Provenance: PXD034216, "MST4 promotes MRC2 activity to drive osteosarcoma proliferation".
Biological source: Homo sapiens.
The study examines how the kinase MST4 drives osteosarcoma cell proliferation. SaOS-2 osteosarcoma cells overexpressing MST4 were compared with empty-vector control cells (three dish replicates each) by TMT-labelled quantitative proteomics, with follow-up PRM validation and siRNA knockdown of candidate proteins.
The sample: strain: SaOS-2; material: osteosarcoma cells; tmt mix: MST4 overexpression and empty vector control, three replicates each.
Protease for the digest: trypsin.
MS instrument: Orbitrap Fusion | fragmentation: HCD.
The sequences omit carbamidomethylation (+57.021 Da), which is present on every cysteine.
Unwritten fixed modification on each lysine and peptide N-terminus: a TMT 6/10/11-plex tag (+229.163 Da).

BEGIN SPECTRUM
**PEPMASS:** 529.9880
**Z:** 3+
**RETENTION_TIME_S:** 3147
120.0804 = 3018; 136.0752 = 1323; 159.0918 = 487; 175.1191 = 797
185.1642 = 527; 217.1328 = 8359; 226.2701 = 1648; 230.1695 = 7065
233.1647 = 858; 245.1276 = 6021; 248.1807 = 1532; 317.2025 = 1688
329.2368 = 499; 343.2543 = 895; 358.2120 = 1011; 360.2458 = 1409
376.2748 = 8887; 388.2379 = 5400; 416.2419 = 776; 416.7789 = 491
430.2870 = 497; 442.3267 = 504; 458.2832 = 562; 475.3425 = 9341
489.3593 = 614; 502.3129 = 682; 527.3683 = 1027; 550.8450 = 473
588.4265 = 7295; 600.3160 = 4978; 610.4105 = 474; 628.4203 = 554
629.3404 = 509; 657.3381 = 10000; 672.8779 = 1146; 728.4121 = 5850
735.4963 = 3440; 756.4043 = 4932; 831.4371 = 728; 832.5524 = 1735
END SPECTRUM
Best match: SAPDGVPFIVK
P(correct): 99%
Competing matches: none
Modifications: only the fixed ones | Chemical formula: C69[13C]8H124N14[15N]2O19 | Calculated mass: 1586.9438 Da | Matched intensity: 85% | Bond coverage: 9 of 10 | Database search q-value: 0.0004 | Taxon: Homo sapiens | Observed mass: 1586.942 Da | Order not shown by the fragments: P3-D4
Peak labels: imm F (120.0804); int. PF-CO (217.1328); cleaved tag (230.1695); int. PF (245.1276); b1 (317.2025); int. PFI (358.2120); a2 (360.2458); y1 (376.2748); b2 (388.2379); y5²⁺ (416.7789); y2 (475.3425); y3 (588.4265); b4 (600.3160); a5 (629.3404); b5 (657.3381); a6 (728.4121); y4 (735.4963); b6 (756.4043); y5 (832.5524)